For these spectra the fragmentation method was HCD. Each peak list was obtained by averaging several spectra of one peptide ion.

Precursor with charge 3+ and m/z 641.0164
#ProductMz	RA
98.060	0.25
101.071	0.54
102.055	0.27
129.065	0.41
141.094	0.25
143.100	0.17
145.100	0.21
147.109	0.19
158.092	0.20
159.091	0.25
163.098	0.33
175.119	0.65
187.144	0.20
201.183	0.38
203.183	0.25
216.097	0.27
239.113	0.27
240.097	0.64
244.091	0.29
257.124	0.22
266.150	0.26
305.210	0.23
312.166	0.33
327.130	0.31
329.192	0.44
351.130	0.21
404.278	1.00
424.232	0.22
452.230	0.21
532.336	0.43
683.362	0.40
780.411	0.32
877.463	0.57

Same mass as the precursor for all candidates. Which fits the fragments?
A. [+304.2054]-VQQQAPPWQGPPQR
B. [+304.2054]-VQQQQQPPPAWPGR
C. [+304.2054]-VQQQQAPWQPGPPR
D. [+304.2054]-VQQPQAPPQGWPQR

B. Counting the matched b and y ions gives 3 for A, 7 for B, 3 for C and 3 for D.

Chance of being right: 99%
Interpreted peaks:
ion	m/z
b1	404.278
y1	175.119
y8	877.463
immonium Q	101.071
y3	329.192
b2	532.336
y6	683.362
y3-NH3	312.166
y7	780.411
int. PPA	266.150
immonium W	159.091
whole tag	305.210
int. QQ	257.124
int. PPAW	452.230
y1-NH3	158.092